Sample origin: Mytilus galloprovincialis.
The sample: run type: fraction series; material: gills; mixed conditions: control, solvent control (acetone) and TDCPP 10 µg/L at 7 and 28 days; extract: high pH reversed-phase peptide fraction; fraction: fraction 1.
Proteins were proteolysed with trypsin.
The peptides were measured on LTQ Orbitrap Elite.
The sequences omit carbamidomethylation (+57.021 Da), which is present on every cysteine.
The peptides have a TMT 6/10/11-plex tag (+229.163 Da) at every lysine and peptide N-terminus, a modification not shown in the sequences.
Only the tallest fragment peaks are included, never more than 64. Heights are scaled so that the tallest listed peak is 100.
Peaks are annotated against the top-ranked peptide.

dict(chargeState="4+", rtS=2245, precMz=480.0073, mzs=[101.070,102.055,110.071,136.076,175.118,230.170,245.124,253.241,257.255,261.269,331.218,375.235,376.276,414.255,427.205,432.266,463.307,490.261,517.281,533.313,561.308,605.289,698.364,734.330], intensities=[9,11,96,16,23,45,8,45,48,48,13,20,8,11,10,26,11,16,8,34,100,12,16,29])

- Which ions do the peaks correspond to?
  101.070 imm Q, 102.055 imm E, 110.071 imm H, 175.118 y1, 230.170 whole tag, 245.124 y2-NH3, 331.218 b1, 375.235 y3, 414.255 b2-H2O, 432.266 b2, 490.261 y4, 533.313 a3, 561.308 b3, 605.289 y5, 698.364 b4, 734.330 y6

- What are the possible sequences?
  TTEHQKEDDLSR - firm, 99%